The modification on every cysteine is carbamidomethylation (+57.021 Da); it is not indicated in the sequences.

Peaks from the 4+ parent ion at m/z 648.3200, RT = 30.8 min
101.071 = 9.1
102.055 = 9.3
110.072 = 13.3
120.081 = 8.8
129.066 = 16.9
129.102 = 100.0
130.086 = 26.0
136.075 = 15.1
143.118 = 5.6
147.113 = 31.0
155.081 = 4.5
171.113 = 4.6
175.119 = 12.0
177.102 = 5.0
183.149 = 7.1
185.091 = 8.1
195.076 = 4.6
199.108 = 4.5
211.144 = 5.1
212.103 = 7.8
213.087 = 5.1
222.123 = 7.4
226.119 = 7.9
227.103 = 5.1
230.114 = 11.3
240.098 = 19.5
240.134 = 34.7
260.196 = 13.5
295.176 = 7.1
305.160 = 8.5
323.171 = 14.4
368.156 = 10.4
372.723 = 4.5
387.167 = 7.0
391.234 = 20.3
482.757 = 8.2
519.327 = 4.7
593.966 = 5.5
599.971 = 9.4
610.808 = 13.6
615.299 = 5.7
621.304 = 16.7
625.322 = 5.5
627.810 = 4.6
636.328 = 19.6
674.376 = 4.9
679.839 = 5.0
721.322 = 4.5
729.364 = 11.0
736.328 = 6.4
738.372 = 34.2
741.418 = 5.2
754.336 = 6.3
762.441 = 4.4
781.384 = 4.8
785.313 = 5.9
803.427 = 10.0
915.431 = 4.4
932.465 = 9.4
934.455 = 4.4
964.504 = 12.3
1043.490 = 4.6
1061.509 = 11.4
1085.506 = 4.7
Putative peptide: QQQEKEMKTTSPLEEEEREIK
Posterior probability: 90%
Close rivals: nothing close
Molecular formula: C107H180N30O42S | Precursor error: -3.2 ppm | Intensity explained: 41% | From protein: Apoptotic chromatin condensation inducer in the nucleus (ACIN1, Q9UKV3) | Location: 355-375 | Taxon: Homo sapiens | Precursor neutral mass: 2589.251 Da
Interpreted peaks: 101.07 = a1, 102.06 = imm. E, 129.10 = y1-H2O, 130.09 = y1-NH3, 147.11 = y1, 240.10 = b2-NH3, 260.20 = y2, 368.16 = b3-NH3, 627.81 = y10-NH3^2, 636.33 = y10^2, 674.38 = y5, 679.84 = y11^2, 754.34 = b6-NH3, 803.43 = y6, 915.43 = y7-NH3, 932.47 = y7, 1043.49 = y8-H2O, 1061.51 = y8

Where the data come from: Organism: Homo sapiens. Sample details: material: primary fibroblasts; treatment: untreated control; extract: nuclear protein fraction; method: LC-MS/MS Q Exactive, data-dependent, label-free. Digest: trypsin. The fragments were produced by HCD.